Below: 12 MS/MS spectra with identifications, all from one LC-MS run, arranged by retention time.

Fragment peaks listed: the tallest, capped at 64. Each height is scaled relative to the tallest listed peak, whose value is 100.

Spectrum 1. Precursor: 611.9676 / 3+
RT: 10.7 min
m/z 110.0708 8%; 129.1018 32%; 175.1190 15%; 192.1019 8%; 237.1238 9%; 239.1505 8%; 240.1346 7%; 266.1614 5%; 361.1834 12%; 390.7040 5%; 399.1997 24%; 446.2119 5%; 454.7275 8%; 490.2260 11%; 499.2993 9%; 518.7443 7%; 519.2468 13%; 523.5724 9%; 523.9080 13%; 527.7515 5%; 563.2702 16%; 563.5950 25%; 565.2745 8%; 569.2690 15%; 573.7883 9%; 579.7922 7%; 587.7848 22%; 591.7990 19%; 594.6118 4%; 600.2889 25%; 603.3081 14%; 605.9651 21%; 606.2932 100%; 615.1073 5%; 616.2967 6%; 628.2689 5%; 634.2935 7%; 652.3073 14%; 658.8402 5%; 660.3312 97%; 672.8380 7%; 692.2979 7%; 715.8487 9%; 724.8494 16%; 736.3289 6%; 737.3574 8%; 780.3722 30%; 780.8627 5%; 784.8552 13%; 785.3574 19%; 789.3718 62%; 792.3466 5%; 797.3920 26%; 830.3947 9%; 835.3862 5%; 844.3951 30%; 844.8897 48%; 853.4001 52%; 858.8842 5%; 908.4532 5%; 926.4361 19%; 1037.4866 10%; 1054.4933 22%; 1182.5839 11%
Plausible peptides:
- KQEEHKQEHGIEGER (prob. 99%)
Bond coverage: 12 of 14
Assignments:
- 175.12: y1
- 361.18: y3
- 490.23: y4
- 603.31: y5
- 660.33: y6
- 797.39: y7
- 399.20: y7++
- 926.44: y8
- 1054.49: y9
- 527.75: y9++
- 1182.58: y10
- 591.80: y10++
- 724.85: y12++
- 789.37: y13++
- 853.40: y14++
- 569.27: y14+++
- 652.31: b5
- 390.70: b6++
- 908.45: b7
- 454.73: b7++
- 587.78: b9++
- 616.30: b10++
- 672.84: b11++
- 737.36: b12++
- 830.39: b14++
- 780.37: y7-NH3
- 518.74: y9-H2O++
- 715.85: y12-H2O++
- 780.86: y13-NH3++
- 844.40: y14-H2O++
- 844.89: y14-NH3++
- 239.15: b2-H2O
- 240.13: b2-NH3
- 634.29: b5-H2O
- 605.97: precursor-H2O+++
- 606.29: precursor-NH3+++
- 266.16: internal HK
- 110.07: Imm-H

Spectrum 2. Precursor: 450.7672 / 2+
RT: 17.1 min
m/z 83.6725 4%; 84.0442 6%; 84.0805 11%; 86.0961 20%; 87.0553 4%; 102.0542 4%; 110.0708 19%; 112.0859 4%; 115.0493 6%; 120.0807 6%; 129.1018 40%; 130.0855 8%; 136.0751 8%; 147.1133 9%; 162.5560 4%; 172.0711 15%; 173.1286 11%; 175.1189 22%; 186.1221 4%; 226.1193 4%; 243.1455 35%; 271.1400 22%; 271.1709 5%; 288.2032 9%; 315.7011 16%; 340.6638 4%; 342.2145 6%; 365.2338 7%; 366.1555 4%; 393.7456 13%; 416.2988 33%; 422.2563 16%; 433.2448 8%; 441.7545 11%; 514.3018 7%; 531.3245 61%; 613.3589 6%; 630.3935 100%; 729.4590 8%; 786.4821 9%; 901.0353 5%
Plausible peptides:
- GGGVVDKLR (prob. 99%)
Bond coverage: 8 of 8
Assignments:
- 175.12: y1
- 288.20: y2
- 416.30: y3
- 531.32: y4
- 630.39: y5
- 315.70: y5++
- 729.46: y6
- 365.23: y6++
- 786.48: y7
- 393.75: y7++
- 422.26: y8++
- 115.05: b2
- 172.07: b3
- 271.14: b4
- 514.30: y4-NH3
- 87.06: a2
- 243.15: a4
- 84.08: Imm-K-NH3
- 86.10: Imm-L/I
- 112.09: Imm-R-NH3

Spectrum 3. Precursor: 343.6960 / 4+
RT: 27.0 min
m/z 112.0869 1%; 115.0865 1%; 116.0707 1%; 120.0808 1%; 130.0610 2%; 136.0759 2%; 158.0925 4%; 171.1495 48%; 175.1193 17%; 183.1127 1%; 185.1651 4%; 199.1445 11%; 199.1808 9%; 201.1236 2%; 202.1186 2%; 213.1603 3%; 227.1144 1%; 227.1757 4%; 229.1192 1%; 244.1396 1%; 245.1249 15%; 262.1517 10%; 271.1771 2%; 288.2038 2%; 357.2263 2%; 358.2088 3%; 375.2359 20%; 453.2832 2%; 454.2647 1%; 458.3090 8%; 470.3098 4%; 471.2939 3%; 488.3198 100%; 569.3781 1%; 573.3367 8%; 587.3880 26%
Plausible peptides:
- DIAVATNAQLISR (prob. 90%)
Bond coverage: 5 of 12
Assignments:
- 175.12: y1
- 262.15: y2
- 375.24: y3
- 488.32: y4
- 229.12: b2
- 158.09: y1-NH3
- 244.14: y2-H2O
- 245.12: y2-NH3
- 357.23: y3-H2O
- 358.21: y3-NH3
- 470.31: y4-H2O
- 471.29: y4-NH3
- 201.12: a2
- 199.18: internal LI-CO
- 227.18: internal LI
- 112.09: Imm-R-NH3

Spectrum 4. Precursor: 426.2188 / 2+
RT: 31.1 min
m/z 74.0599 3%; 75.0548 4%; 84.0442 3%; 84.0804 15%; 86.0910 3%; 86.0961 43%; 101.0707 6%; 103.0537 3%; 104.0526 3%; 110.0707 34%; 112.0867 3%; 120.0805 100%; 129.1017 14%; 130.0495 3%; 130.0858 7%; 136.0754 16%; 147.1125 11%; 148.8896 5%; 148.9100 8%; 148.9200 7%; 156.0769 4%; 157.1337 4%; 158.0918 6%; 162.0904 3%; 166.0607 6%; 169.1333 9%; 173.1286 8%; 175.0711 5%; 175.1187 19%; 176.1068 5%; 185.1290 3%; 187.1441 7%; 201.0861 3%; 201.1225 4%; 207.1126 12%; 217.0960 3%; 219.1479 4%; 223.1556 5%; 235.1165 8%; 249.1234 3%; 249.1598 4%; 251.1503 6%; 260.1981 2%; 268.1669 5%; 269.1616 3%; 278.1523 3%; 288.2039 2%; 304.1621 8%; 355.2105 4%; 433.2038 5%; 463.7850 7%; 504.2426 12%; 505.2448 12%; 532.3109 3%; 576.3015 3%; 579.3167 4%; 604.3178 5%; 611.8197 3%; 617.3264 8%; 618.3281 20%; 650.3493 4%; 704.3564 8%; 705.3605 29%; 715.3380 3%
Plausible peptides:
- FSLAEER (prob. 99%)
Bond coverage: 6 of 6
Assignments:
- 175.12: y1
- 304.16: y2
- 433.20: y3
- 504.24: y4
- 617.33: y5
- 704.36: y6
- 158.09: y1-NH3
- 217.10: b2-H2O
- 207.11: a2
- 84.04: Imm-E-H2O
- 86.10: Imm-L/I
- 112.09: Imm-R-NH3
- 120.08: Imm-F

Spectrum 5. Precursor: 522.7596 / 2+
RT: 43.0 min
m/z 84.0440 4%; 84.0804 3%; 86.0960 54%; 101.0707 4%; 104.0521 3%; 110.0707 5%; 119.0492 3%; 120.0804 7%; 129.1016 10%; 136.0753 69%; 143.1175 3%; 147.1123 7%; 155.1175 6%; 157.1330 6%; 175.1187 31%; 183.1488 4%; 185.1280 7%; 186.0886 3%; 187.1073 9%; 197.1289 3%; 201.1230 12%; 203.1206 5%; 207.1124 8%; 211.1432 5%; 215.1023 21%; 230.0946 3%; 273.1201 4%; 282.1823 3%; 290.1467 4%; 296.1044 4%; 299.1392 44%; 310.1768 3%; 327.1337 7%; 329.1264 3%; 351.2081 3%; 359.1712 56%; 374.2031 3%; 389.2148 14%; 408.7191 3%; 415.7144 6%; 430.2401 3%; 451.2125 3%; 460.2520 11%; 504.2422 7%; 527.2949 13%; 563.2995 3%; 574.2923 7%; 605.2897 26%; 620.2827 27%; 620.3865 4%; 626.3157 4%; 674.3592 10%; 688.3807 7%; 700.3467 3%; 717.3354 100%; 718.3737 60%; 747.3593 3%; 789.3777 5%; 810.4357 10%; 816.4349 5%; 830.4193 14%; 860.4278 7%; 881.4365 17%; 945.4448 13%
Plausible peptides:
- VDLPC(+57.02)AVDR (prob. 99%)
Bond coverage: 8 of 8
Assignments:
- 175.12: y1
- 290.15: y2
- 389.21: y3
- 460.25: y4
- 620.28: y5
- 717.34: y6
- 359.17: y6++
- 830.42: y7
- 415.71: y7++
- 945.44: y8
- 215.10: b2
- 273.12: y2-NH3
- 310.18: b3-H2O
- 187.11: a2
- 183.15: internal LP-CO
- 211.14: internal LP
- 329.13: internal PC(+57.02)A
- 86.10: Imm-L/I

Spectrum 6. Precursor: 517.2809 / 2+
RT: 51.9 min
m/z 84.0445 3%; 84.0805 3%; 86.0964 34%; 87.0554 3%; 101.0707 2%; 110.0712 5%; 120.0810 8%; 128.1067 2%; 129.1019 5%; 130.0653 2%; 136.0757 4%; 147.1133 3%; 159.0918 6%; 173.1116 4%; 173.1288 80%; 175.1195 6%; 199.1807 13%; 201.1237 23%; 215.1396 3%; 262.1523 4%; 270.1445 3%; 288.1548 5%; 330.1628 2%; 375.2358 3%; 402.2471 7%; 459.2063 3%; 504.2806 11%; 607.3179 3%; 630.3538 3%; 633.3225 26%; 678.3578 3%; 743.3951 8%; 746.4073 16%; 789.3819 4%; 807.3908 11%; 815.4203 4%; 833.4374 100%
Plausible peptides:
- SISLEEISR (prob. 99%)
Bond coverage: 7 of 8
Assignments:
- 175.12: y1
- 262.15: y2
- 375.24: y3
- 504.28: y4
- 633.32: y5
- 746.41: y6
- 833.44: y7
- 201.12: b2
- 288.15: b3
- 815.42: y7-H2O
- 270.14: b3-H2O
- 173.13: a2
- 459.21: internal SLEE
- 84.04: Imm-E-H2O
- 86.10: Imm-L/I

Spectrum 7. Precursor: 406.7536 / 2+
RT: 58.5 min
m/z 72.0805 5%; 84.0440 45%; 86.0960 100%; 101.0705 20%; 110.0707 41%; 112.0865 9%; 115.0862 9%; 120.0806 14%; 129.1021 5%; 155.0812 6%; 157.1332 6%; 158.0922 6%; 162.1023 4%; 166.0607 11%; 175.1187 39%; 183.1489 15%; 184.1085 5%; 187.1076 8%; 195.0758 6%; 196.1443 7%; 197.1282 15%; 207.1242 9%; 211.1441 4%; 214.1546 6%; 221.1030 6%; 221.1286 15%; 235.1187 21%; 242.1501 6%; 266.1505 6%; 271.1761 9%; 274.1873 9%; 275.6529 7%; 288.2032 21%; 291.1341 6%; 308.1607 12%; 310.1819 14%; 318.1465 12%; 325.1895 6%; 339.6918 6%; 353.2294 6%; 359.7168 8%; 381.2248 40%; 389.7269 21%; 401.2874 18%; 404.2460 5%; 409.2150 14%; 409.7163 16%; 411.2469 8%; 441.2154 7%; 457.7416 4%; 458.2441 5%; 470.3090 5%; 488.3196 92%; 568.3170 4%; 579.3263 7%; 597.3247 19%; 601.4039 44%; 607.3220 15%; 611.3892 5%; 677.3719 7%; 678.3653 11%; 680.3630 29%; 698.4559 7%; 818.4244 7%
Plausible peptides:
- NPLSLLR (prob. 99%)
Bond coverage: 6 of 6
Assignments:
- 175.12: y1
- 288.20: y2
- 401.29: y3
- 488.32: y4
- 601.40: y5
- 698.46: y6
- 325.19: b3
- 158.09: y1-NH3
- 271.18: y2-NH3
- 470.31: y4-H2O
- 195.08: b2-NH3
- 308.16: b3-NH3
- 184.11: a2
- 86.10: Imm-L/I
- 112.09: Imm-R-NH3

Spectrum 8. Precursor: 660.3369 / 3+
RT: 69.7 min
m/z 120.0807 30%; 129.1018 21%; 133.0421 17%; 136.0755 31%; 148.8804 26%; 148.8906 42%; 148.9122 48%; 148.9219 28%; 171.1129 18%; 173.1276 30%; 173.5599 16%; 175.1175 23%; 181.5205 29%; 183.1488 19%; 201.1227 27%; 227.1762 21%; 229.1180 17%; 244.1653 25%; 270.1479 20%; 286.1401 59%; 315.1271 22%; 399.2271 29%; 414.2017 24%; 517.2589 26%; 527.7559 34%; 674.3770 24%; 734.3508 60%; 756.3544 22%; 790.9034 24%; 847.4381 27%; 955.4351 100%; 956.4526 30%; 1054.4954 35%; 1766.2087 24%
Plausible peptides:
- DGILLVENAVGSQDHQAGR (prob. 90%)
Bond coverage: 6 of 18
Assignments:
- 175.12: y1
- 955.44: y9
- 1054.50: y10
- 527.76: y10++
- 734.35: y14++
- 790.90: y15++
- 847.44: y16++
- 286.14: b3
- 399.23: b4
- 414.20: y4-NH3
- 171.11: internal GI
- 201.12: internal VE-CO
- 227.18: internal IL
- 229.12: internal VE

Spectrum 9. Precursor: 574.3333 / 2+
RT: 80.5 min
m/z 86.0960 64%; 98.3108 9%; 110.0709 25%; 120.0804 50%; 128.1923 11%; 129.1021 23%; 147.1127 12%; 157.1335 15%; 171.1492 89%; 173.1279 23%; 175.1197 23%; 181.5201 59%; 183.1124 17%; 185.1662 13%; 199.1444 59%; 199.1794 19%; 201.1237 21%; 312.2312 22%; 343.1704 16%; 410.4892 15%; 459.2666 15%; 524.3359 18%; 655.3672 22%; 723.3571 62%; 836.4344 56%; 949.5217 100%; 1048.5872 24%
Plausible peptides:
- VVLLNSIMMK (prob. 99%)
Bond coverage: 5 of 9
Assignments:
- 147.11: y1
- 723.36: y6
- 836.43: y7
- 949.52: y8
- 1048.59: y9
- 199.14: b2
- 312.23: b3
- 129.10: y1-H2O
- 171.15: a2
- 173.13: internal SI-CO
- 183.11: internal SI-H2O
- 201.12: internal SI
- 86.10: Imm-L/I

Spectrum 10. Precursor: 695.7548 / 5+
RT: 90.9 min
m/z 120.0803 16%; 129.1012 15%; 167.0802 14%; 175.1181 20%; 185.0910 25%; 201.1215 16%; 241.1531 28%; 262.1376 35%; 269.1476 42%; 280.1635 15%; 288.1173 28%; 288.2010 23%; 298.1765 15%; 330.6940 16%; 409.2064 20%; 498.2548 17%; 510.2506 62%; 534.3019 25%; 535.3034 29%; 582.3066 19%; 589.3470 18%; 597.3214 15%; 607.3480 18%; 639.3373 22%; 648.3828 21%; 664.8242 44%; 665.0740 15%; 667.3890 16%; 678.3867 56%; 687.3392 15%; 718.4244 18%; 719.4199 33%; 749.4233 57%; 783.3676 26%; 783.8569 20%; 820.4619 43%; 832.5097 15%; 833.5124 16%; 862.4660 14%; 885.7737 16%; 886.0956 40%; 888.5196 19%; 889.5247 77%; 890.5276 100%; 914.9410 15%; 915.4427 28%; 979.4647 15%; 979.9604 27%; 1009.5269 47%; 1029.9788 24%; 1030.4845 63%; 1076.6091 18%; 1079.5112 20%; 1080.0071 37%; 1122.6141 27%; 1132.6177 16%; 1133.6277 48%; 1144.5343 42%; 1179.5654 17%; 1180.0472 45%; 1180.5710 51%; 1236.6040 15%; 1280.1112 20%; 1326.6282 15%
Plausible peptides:
- HLLVGSAAAPSLAEVTEFVQQGKDEDDLHEIR (prob. 90%)
Bond coverage: 13 of 31
Assignments:
- 175.12: y1
- 288.20: y2
- 667.39: y5
- 1326.63: y11
- 914.94: y15++
- 979.46: y16++
- 1029.98: y17++
- 1079.51: y18++
- 1179.57: y20++
- 885.77: y23+++
- 607.35: b6
- 678.39: b7
- 749.42: b8
- 820.46: b9
- 269.15: y4-NH3++
- 783.37: y13-NH3++
- 589.35: b6-H2O
- 330.69: b7-H2O++
- 280.16: internal PSL-H2O
- 298.18: internal PSL
- 498.25: internal PSLAE
- 597.32: internal PSLAEV
- 120.08: Imm-F
- 915.44: y15++ iso1
- 979.96: y16++ iso1
- 1080.01: y18++ iso1

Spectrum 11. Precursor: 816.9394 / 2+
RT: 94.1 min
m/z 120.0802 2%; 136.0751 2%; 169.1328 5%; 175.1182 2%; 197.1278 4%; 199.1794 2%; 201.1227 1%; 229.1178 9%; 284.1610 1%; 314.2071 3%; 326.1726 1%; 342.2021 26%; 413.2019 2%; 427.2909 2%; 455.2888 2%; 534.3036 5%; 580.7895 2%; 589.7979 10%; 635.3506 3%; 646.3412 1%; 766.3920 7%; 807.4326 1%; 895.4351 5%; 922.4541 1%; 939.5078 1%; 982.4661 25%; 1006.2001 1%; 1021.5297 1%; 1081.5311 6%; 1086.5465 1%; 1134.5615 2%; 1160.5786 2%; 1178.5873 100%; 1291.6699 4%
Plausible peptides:
- LDLLPVSEMTPVYR (prob. 99%)
Bond coverage: 10 of 13
Assignments:
- 175.12: y1
- 534.30: y4
- 635.35: y5
- 766.39: y6
- 895.44: y7
- 982.47: y8
- 1081.53: y9
- 1178.59: y10
- 589.80: y10++
- 1291.67: y11
- 646.34: y11++
- 229.12: b2
- 342.20: b3
- 455.29: b4
- 1160.58: y10-H2O
- 580.79: y10-H2O++
- 201.12: a2
- 314.21: a3
- 427.29: a4
- 169.13: internal PV-CO
- 197.13: internal PV
- 284.16: internal PVS
- 413.20: internal PVSE
- 136.08: Imm-Y

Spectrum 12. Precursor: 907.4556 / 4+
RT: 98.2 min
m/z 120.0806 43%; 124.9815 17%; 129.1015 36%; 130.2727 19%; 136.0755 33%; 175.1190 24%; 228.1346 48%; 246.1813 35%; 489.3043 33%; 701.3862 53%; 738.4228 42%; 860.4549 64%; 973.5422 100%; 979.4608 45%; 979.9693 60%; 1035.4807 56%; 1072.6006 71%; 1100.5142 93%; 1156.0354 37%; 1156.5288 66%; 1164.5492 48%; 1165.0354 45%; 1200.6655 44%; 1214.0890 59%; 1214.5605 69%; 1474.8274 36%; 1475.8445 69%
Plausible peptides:
- IKQLDDFLVQVQNQFLQTC(+57.02)HYSGYPDKDVK (prob. 90%)
Bond coverage: 10 of 29
Assignments:
- 246.18: y2
- 489.30: y4
- 701.39: y6
- 979.46: y16++
- 1100.51: y18++
- 1164.55: y19++
- 1214.09: y20++
- 860.45: b7
- 973.54: b8
- 1072.60: b9
- 1200.67: b10
- 129.10: y1-H2O
- 1156.04: y19-NH3++
- 228.13: internal VQ
- 120.08: Imm-F
- 136.08: Imm-Y
- 979.97: y16++ iso1
- 1156.53: y19-NH3++ iso1

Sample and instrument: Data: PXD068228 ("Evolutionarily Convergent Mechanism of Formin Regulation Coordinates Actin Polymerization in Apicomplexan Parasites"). The sample under study is from Toxoplasma gondii ME49. Experimental condition: strain: ME49; extract: in-gel tryptic digest. The peptides result from digestion with trypsin. Note that the instrument was Orbitrap Eclipse.